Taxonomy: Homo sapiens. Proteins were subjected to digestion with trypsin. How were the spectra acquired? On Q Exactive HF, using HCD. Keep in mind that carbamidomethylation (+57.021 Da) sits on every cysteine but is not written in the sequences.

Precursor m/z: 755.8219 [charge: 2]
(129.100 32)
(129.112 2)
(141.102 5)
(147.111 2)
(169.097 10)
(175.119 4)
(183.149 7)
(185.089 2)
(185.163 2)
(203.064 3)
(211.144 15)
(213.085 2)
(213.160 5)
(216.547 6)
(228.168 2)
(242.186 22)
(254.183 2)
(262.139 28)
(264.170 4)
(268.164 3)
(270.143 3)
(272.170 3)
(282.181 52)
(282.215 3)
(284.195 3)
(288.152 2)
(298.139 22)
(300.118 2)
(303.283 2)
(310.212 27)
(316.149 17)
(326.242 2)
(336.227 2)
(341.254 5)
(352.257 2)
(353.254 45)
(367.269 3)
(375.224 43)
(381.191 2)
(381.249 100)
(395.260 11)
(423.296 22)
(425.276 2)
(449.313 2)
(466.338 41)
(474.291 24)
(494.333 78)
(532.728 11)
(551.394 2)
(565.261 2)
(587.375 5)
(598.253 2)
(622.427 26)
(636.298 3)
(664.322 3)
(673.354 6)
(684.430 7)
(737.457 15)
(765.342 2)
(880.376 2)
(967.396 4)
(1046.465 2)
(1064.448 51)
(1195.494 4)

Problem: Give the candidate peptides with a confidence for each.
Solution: DSLMPSDEASESSR
How sure: confident

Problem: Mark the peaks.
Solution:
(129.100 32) unassigned
(129.112 2) imm R
(141.102 5) unassigned
(147.111 2) unassigned
(169.097 10) unassigned
(175.119 4) y1
(183.149 7) unassigned
(185.089 2) unassigned
(185.163 2) unassigned
(203.064 3) b2
(211.144 15) unassigned
(213.085 2) unassigned
(213.160 5) unassigned
(216.547 6) unassigned
(228.168 2) unassigned
(242.186 22) unassigned
(254.183 2) unassigned
(262.139 28) unassigned
(264.170 4) unassigned
(268.164 3) unassigned
(270.143 3) unassigned
(272.170 3) unassigned
(282.181 52) unassigned
(282.215 3) unassigned
(284.195 3) unassigned
(288.152 2) a3
(298.139 22) b3-H2O
(300.118 2) unassigned
(303.283 2) unassigned
(310.212 27) unassigned
(316.149 17) b3
(326.242 2) unassigned
(336.227 2) unassigned
(341.254 5) unassigned
(352.257 2) unassigned
(353.254 45) unassigned
(367.269 3) unassigned
(375.224 43) unassigned
(381.191 2) unassigned
(381.249 100) unassigned
(395.260 11) unassigned
(423.296 22) unassigned
(425.276 2) unassigned
(449.313 2) unassigned
(466.338 41) unassigned
(474.291 24) unassigned
(494.333 78) unassigned
(532.728 11) y10(2+)
(551.394 2) unassigned
(565.261 2) y5
(587.375 5) unassigned
(598.253 2) y11(2+)
(622.427 26) unassigned
(636.298 3) y6
(664.322 3) unassigned
(673.354 6) unassigned
(684.430 7) unassigned
(737.457 15) unassigned
(765.342 2) y7
(880.376 2) y8
(967.396 4) y9
(1046.465 2) unassigned
(1064.448 51) y10
(1195.494 4) y11

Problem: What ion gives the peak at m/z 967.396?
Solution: The ion y9 gives the peak at m/z 967.396; it corresponds to the last 9 residues (SDEASESSR), charge 1+.

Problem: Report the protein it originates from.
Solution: Voltage-dependent L-type calcium channel subunit beta-3 (CACNB3, P54284), residues 398 to 411.